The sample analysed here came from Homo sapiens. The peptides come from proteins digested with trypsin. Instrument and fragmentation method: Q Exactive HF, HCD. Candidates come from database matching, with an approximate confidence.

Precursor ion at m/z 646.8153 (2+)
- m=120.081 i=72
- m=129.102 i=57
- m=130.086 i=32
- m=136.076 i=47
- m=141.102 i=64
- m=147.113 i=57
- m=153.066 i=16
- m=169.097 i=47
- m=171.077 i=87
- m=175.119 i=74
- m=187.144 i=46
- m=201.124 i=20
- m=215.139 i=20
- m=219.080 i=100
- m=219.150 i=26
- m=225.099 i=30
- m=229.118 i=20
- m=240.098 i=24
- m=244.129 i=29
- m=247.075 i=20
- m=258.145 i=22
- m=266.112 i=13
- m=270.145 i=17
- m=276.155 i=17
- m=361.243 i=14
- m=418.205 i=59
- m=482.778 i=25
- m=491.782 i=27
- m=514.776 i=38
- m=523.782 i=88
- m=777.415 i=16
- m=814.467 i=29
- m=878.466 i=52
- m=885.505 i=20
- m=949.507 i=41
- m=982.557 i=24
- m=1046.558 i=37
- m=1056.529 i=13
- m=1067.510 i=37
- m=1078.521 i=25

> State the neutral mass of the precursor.
1291.616 Da = 2 × (m/z − 1.00728).

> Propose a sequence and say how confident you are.
DMPATQM[+15.9949]LLEK
Posterior probability: 99%

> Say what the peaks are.
219.080 -> a2 | 523.782 -> y9 2+ | 147.113 -> y1 | 129.102 -> y1-H2O | 878.466 -> y7 | 949.507 -> y8 | 514.776 -> y9-H2O 2+ | 1046.558 -> y9 | 130.086 -> y1-NH3 | 814.467 -> y7-CH4SO | 491.782 -> y9-CH4SO 2+ | 982.557 -> y9-CH4SO | 258.145 -> y2-H2O | 885.505 -> y8-CH4SO | 247.075 -> b2 | 276.155 -> y2 | 270.145 -> internal PAT | 777.415 -> y6